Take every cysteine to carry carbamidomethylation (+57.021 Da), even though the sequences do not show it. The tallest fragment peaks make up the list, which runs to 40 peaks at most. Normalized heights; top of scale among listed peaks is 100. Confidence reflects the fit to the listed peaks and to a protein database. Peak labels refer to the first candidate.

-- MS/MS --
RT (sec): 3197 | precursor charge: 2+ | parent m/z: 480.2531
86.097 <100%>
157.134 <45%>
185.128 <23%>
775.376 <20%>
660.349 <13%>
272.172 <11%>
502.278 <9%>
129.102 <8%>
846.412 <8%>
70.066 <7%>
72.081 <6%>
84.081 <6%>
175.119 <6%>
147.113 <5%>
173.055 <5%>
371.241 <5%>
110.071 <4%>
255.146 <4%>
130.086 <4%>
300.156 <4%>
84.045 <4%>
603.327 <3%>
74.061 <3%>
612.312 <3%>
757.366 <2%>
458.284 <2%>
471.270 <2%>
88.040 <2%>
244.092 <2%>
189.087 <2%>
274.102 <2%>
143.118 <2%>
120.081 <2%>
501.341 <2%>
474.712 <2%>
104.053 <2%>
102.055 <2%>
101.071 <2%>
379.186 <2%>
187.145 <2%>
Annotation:
70.066,imm(P)
72.081,imm(V)
74.061,imm(T)
86.097,imm(L/I)
88.040,imm(D)
104.053,imm(M)
157.134,a2
173.055,internal DG
175.119,y1
185.128,b2
244.092,internal ADG
255.146,y2-NH3
272.172,y2
274.102,internal DGT
300.156,b3
371.241,y3
379.186,y7-H2O^2
502.278,y4
603.327,y5
660.349,y6
757.366,y7-H2O
775.376,y7
846.412,y8
Ranked matches:
- LADGTMVPR 99%
Molecular formula: C40H70N12O13S | Calculated mass: 958.4906 Da | Error: +1.1 ppm | Explained intensity: 84% | Measured neutral mass: 958.492 Da | Stretches of unproven order: none

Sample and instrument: The origin of the sample is Nematostella vectensis. The proteins had been digested by trypsin. Peptides were fragmented with HCD and the spectra were recorded on Q Exactive.